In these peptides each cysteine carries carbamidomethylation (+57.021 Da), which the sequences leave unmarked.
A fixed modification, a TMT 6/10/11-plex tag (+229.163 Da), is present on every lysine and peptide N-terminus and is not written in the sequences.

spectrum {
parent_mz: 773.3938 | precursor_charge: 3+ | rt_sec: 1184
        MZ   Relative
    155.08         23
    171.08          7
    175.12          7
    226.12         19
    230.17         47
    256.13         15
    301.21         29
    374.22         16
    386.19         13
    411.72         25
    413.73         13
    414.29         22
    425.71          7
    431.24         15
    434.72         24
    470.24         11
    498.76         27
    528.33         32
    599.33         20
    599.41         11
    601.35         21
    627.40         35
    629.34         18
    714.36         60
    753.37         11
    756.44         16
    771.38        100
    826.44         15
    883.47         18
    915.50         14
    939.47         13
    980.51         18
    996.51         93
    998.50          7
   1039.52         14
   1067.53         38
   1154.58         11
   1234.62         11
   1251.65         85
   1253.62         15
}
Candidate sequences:
#1 GSPGADGPAGAPGTP(ox)GPQGIAGQR [more likely than not]
Peak identities:
175.12,y1+ +R
431.24,y4+ +AGQ
601.35,y6+ +GI
826.44,y8+ +PQ
413.73,y8++
883.47,y9+ +G
498.76,y10++ +P(ox)
1154.58,y12+ +GT
1251.65,y13+ +P
374.22,b2+ +GS
599.33,b5+ +PGA
714.36,b6+ +D
771.38,b7+ +G
939.47,b9+ +PA
996.51,b10+ +G
1067.53,b11+ +A
1234.62,y13-NH3+
753.37,b7-H2O+
155.08,internal PG
171.08,internal P(ox)G
226.12,internal PQ
256.13,internal PGT
230.17,tag ion

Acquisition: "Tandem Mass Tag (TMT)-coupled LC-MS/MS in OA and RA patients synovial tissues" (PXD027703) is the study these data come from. Sample source (organism): Homo sapiens. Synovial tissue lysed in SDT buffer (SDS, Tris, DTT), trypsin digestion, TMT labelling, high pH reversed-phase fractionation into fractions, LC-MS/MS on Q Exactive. The sample: run type: fraction series; material: synovial tissue; mixed groups: rheumatoid arthritis pools and osteoarthritis pools; extract: high pH reversed-phase peptide fraction. Digestion protease: trypsin. The measurements used Q Exactive as the mass spectrometer and HCD for fragmentation.